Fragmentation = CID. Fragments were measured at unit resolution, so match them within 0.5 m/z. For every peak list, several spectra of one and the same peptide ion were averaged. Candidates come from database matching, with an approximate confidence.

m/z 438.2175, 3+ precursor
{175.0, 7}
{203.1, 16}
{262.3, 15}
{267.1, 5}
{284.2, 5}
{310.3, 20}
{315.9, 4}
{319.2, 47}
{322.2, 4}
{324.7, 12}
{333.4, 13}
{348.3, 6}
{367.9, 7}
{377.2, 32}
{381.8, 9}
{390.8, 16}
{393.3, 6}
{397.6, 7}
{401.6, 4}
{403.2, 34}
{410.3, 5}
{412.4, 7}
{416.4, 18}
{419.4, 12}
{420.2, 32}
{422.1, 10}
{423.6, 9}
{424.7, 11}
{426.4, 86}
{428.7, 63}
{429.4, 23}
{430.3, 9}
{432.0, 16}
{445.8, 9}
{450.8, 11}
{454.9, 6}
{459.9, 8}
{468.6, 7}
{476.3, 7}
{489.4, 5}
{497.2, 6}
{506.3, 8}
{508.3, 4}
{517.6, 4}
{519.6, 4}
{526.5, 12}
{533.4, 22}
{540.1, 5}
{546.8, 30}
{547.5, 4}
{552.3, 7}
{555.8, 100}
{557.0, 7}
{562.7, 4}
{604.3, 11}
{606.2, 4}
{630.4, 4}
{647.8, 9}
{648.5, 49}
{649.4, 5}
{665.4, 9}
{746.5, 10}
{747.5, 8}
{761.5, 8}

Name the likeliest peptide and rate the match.
DSVHIIDGVDDK
Certainty: 99%

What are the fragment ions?
555.8 [y10^2], 648.5 [y6], 377.2 [y3], 533.4 [y5], 203.1 [b2], 390.8 [b7^2], 262.3 [y2], 333.4 [b6^2], 419.4 [b8^2], 526.5 [b10^2], 665.4 [b6], 506.3 [y9^2], 761.5 [y7], 552.3 [b5], 476.3 [y4], 649.4 [y6 isotope], 284.2 [b3-H2O]

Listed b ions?
b2, b5, b6, b7, b8 and b10.